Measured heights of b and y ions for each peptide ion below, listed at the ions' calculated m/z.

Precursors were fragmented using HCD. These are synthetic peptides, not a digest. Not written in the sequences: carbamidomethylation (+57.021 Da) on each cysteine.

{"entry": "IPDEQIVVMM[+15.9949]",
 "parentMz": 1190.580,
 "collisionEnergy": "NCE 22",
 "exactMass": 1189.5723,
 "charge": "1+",
 "peaks": [[166.053, 1, "y(1)"], [297.094, 2, "y(2)"], [396.162, 2, "y(3)"], [455.214, 1, "b(4)"], [495.231, 6, "y(4)"], [583.272, 26, "b(5)"], [608.315, 3, "y(5)"], [696.356, 44, "b(6)"], [736.373, 3, "y(6)"], [795.425, 85, "b(7)"], [865.416, 1, "y(7)"], [894.493, 100, "b(8)"], [1025.534, 47, "b(9)"], [1077.495, 4, "y(9)"]]}

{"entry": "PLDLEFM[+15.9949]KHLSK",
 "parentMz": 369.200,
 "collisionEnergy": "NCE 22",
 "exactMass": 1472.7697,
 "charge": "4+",
 "peaks": [[147.113, 12, "y(1)"], [174.118, 4, "y(3)^2+"], [211.144, 17, "b(2)"], [234.145, 23, "y(2)"], [242.648, 3, "y(4)^2+"], [302.834, 38, "y(7)^3+"], [306.695, 5, "y(5)^2+"], [326.171, 100, "b(3)"], [347.229, 19, "y(3)"], [376.523, 11, "b(9)^3+"], [380.213, 26, "y(6)^2+"], [383.543, 19, "y(9)^3+"], [421.885, 31, "y(10)^3+"], [439.255, 91, "b(4)"], [443.229, 3, "b(11)^3+"], [453.747, 90, "y(7)^2+"], [459.580, 37, "y(11)^3+"], [484.288, 15, "y(4)"], [518.268, 30, "y(8)^2+"], [564.281, 4, "b(9)^2+"], [568.298, 26, "b(5)"], [574.810, 27, "y(9)^2+"], [612.383, 11, "y(5)"], [632.324, 34, "y(10)^2+"]]}

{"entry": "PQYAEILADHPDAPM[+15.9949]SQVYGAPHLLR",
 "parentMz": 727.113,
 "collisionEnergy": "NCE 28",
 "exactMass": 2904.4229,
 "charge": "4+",
 "peaks": [[175.119, 9, "y(1)"], [226.119, 56, "b(2)"], [269.677, 3, "y(4)^2+"], [288.203, 6, "y(2)"], [318.203, 32, "y(5)^2+"], [353.722, 7, "y(6)^2+"], [382.232, 12, "y(7)^2+"], [389.182, 15, "b(3)"], [401.287, 6, "y(3)"], [460.219, 5, "b(4)"], [463.764, 47, "y(8)^2+"], [495.594, 1, "y(13)^3+"], [513.298, 15, "y(9)^2+"], [538.346, 5, "y(4)"], [569.780, 10, "b(10)^2+"], [577.327, 2, "y(10)^2+"], [589.262, 10, "b(5)"], [589.966, 8, "y(16)^3+"], [618.306, 1, "b(11)^2+"], [620.844, 6, "y(11)^2+"], [635.399, 74, "y(5)"], [635.653, 5, "y(17)^3+"], [675.820, 6, "b(12)^2+"], [697.674, 2, "y(19)^3+"], [702.346, 11, "b(6)"], [706.436, 14, "y(6)"], [711.338, 97, "b(13)^2+"], [735.369, 3, "y(20)^3+"], [742.888, 8, "y(13)^2+"], [759.865, 4, "b(14)^2+"], [763.457, 88, "y(7)"], [773.063, 2, "y(21)^3+"], [778.406, 4, "y(14)^2+"], [815.430, 4, "b(7)"], [816.078, 2, "y(22)^3+"], [833.383, 45, "b(15)^2+"], [835.722, 2, "b(23)^3+"], [839.757, 4, "y(23)^3+"], [876.898, 10, "b(16)^2+"], [884.446, 14, "y(16)^2+"], [894.111, 14, "y(24)^3+"], [926.521, 100, "y(8)"], [936.797, 2, "y(25)^3+"], [940.928, 26, "b(17)^2+"], [990.462, 16, "b(18)^2+"], [1001.494, 6, "b(9)"], [1010.489, 2, "y(18)^2+"], [1025.589, 30, "y(9)"], [1046.007, 2, "y(19)^2+"], [1138.553, 4, "b(10)"], [1153.648, 2, "y(10)"], [1240.680, 3, "y(11)"], [1421.670, 4, "b(13)"]]}

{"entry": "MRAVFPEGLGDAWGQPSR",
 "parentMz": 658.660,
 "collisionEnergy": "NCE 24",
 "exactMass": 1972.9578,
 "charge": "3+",
 "peaks": [[175.119, 6, "y(1)"], [262.151, 1, "y(2)"], [351.691, 2, "b(6)^2+"], [359.204, 53, "y(3)"], [365.685, 16, "y(6)^2+"], [401.204, 4, "y(7)^2+"], [416.213, 4, "b(7)^2+"], [444.723, 20, "b(8)^2+"], [458.254, 10, "b(4)"], [487.262, 20, "y(4)"], [501.265, 21, "b(9)^2+"], [529.776, 13, "b(10)^2+"], [543.770, 3, "y(10)^2+"], [544.284, 100, "y(5)"], [572.281, 8, "y(11)^2+"], [587.290, 32, "b(11)^2+"], [605.323, 43, "b(5)"], [622.808, 36, "b(12)^2+"], [685.328, 13, "y(13)^2+"], [715.848, 23, "b(13)^2+"], [730.363, 70, "y(6)"], [744.359, 12, "b(14)^2+"], [758.863, 4, "y(14)^2+"], [801.400, 19, "y(7)"], [808.388, 29, "b(15)^2+"], [808.397, 29, "y(15)^2+"], [831.418, 14, "b(7)"], [888.440, 33, "b(8)"], [916.427, 13, "y(8)"], [973.449, 39, "y(9)"], [1001.524, 13, "b(9)"], [1058.545, 3, "b(10)"], [1143.554, 4, "y(11)"], [1173.572, 7, "b(11)"], [1244.609, 19, "b(12)"]]}

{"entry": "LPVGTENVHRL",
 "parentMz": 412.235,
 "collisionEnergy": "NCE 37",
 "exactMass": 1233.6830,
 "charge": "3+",
 "peaks": [[132.102, 9, "y(1)"], [211.144, 14, "b(2)"], [213.135, 8, "y(3)^2+"], [288.203, 33, "y(2)"], [384.212, 6, "y(6)^2+"], [425.262, 100, "y(3)"], [463.246, 18, "y(8)^2+"], [512.780, 8, "y(9)^2+"], [524.330, 32, "y(4)"], [638.373, 60, "y(5)"], [767.416, 39, "y(6)"], [868.464, 14, "y(7)"], [925.485, 82, "y(8)"], [1024.553, 24, "y(9)"]]}

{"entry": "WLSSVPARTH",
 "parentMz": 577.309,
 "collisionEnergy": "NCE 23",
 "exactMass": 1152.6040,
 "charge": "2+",
 "peaks": [[156.077, 3, "y(1)"], [257.124, 1, "y(2)"], [291.161, 1, "y(5)^2+"], [300.171, 30, "b(2)"], [340.696, 1, "y(6)^2+"], [384.212, 1, "y(7)^2+"], [387.203, 9, "b(3)"], [413.226, 1, "y(3)"], [427.728, 10, "y(8)^2+"], [474.235, 3, "b(4)"], [484.263, 6, "y(4)"], [484.270, 6, "y(9)^2+"], [499.775, 1, "b(9)^2+"], [573.303, 12, "b(5)"], [581.315, 100, "y(5)"], [680.384, 11, "y(6)"], [767.416, 12, "y(7)"], [854.448, 75, "y(8)"], [897.494, 1, "b(8)"], [967.532, 7, "y(9)"], [998.542, 3, "b(9)"]]}

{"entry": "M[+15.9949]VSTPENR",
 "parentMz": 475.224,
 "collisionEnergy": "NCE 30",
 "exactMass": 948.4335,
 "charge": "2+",
 "peaks": [[175.119, 3, "y(1)"], [247.111, 23, "b(2)"], [258.132, 7, "y(4)^2+"], [289.162, 9, "y(2)"], [308.656, 1, "y(5)^2+"], [334.143, 6, "b(3)"], [435.191, 1, "b(4)"], [515.257, 36, "y(4)"], [616.305, 20, "y(5)"], [703.337, 100, "y(6)"], [802.405, 9, "y(7)"]]}

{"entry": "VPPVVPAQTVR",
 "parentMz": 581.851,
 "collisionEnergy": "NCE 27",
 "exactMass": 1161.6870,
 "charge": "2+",
 "peaks": [[175.119, 1, "y(1)"], [197.128, 23, "b(2)"], [274.187, 1, "y(2)"], [294.181, 3, "b(3)"], [336.195, 1, "y(6)^2+"], [375.235, 1, "y(3)"], [385.730, 1, "y(7)^2+"], [393.250, 6, "b(4)"], [483.790, 9, "y(9)^2+"], [492.318, 7, "b(5)"], [503.294, 1, "y(4)"], [532.317, 100, "y(10)^2+"], [574.331, 1, "y(5)"], [589.371, 1, "b(6)"], [671.383, 21, "y(6)"], [770.452, 6, "y(7)"], [869.520, 3, "y(8)"], [889.514, 1, "b(9)"], [966.573, 55, "y(9)"], [1063.626, 1, "y(10)"]]}

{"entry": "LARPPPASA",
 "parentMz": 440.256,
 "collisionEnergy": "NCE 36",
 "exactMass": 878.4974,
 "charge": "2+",
 "peaks": [[177.087, 100, "y(2)"], [185.128, 7, "b(2)"], [219.645, 31, "b(4)^2+"], [268.171, 61, "b(5)^2+"], [316.698, 19, "b(6)^2+"], [341.230, 85, "b(3)"], [345.177, 7, "y(4)"], [352.216, 4, "b(7)^2+"], [438.282, 44, "b(4)"], [442.230, 17, "y(5)"], [535.335, 6, "b(5)"], [539.282, 11, "y(6)"], [632.388, 6, "b(6)"], [695.383, 11, "y(7)"], [703.425, 84, "b(7)"], [766.421, 10, "y(8)"], [790.457, 5, "b(8)"]]}